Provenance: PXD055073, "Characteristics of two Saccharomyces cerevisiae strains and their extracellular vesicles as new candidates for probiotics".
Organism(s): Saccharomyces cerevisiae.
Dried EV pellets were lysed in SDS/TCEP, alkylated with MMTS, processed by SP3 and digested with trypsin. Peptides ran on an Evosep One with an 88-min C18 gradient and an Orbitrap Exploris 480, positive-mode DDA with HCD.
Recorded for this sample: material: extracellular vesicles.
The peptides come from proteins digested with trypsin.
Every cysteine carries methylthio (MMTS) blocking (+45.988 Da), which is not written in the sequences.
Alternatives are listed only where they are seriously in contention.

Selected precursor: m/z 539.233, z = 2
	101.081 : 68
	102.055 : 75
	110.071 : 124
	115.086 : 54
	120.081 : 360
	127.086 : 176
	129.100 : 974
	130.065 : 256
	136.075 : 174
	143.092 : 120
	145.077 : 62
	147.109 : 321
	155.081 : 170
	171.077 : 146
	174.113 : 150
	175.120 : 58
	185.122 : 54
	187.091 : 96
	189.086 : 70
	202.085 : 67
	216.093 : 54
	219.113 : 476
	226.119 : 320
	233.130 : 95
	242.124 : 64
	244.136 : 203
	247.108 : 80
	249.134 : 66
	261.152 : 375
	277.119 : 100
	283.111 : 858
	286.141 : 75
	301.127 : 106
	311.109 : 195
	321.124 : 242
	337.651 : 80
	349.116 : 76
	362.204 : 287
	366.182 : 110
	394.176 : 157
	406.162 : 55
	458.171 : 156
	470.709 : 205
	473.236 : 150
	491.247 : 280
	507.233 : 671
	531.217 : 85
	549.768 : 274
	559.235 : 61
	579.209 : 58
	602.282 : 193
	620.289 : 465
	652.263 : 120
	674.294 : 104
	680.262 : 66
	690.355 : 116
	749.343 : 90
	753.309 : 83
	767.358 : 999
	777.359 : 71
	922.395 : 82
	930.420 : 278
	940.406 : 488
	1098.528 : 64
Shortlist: {"M[+15.9949]YFEETNK": 0.99}
Chemical formula: C47H68N10O17S
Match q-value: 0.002
Protein: 1,3-beta-glucanosyltransferase GAS1 (GAS1, P22146)
Specificity: one end was not made by the enzyme
Residues the ladder does not order: N7-K8
Identified fragments: 261.152 y2+, 362.204 y3+, 491.247 y4+, 620.289 y5+, 767.358 y6+, 930.420 y7+, 311.109 b2+, 458.171 b3+, 473.236 y4-H2O+, 602.282 y5-H2O+, 749.343 y6-H2O+, 247.108 b2-CH4SO+, 394.176 b3-CH4SO+, 652.263 b5-CH4SO+, 753.309 b6-CH4SO+, 283.111 a2+, 507.233 precursor-CH4SO++, 406.162 internal-FEE, 102.055 Imm-E, 120.081 Imm-F, 136.075 Imm-Y